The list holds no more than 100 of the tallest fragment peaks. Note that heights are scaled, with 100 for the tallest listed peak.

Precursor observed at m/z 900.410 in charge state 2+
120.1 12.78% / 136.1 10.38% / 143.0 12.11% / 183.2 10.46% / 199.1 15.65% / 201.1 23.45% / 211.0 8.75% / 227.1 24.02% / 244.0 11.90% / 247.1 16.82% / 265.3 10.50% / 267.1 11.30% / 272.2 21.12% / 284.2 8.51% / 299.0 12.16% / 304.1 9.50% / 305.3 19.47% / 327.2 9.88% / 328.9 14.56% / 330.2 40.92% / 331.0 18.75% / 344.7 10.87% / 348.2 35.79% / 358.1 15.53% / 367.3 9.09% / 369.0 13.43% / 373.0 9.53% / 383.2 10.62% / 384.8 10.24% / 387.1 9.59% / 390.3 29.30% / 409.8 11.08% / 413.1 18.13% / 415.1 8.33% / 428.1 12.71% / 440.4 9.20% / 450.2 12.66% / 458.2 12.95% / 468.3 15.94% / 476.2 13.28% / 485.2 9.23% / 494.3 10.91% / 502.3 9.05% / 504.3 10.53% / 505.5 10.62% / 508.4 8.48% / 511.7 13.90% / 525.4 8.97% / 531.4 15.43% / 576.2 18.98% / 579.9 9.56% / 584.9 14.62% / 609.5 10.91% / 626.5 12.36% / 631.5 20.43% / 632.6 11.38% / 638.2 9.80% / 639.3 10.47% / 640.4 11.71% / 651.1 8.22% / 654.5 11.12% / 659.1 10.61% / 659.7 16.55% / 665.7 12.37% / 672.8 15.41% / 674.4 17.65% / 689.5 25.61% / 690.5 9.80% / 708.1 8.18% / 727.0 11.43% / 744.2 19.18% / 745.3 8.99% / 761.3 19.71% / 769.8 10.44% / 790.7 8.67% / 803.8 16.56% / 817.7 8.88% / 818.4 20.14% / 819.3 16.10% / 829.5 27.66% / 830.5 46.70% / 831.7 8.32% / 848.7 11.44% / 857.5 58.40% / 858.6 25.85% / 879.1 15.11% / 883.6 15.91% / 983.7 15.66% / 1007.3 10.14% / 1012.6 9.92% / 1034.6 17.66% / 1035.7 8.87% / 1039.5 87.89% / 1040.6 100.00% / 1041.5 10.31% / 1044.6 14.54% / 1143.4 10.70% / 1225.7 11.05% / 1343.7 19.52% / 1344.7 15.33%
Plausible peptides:
* AEEMDGQPLPLDEEAR (confidence 90%)
Theoretical neutral mass: 1798.8043 Da
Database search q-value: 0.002
Observed mass: 1798.805 Da
Assignments:
504.3: y4+
829.5: y7+
1039.5: y9+
201.1: b2+
330.2: b3+
576.2: b5+
761.3: b7+

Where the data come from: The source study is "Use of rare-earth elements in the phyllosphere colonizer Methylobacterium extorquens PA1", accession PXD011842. Sample organism: Methylorubrum extorquens PA1. Sample conditions: strain: PA1; material: bacterial cells. The proteins were cleaved with trypsin. Which instrument and fragmentation? Orbitrap Fusion and HCD. Fragment masses are of low resolution, good to about 0.5 m/z.